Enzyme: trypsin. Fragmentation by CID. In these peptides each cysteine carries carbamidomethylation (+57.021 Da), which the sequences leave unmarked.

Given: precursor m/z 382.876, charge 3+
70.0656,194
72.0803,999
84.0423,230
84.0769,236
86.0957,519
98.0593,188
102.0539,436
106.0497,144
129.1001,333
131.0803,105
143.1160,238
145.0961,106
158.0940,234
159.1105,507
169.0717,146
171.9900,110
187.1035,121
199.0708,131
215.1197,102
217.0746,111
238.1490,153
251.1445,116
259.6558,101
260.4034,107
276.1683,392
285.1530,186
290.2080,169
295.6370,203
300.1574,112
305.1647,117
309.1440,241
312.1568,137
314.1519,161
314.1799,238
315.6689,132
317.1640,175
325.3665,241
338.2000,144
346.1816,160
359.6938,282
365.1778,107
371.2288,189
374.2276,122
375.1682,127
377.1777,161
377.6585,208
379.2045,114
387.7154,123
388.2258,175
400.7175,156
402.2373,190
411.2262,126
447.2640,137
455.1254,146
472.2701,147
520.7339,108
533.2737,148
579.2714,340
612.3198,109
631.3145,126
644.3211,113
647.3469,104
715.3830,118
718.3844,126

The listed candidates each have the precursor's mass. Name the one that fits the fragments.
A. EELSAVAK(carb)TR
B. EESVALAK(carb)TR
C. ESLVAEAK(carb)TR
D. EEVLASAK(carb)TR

C, namely ESLVAEAK(carb)TR. Counting the matched b and y ions gives 4 for A, 3 for B, 6 for C and 3 for D.

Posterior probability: 0.90
Ion assignments: 72.08 V immonium; 86.10 L/I immonium; 102.05 a(1); 276.17 y(2); 359.69 y(6)^2; 158.09 y(1)-NH3; 371.23 internal SLVA; 400.72 y(7)-NH3^2; 312.16 b(3)-H2O; 447.26 y(3); 315.67 y(5)-NH3^2; 199.07 b(2)-H2O; 411.23 b(4)-H2O; 718.38 y(6); 251.14 y(4)-NH3^2; 300.16 internal VAE; 647.35 y(5); 259.66 y(4)^2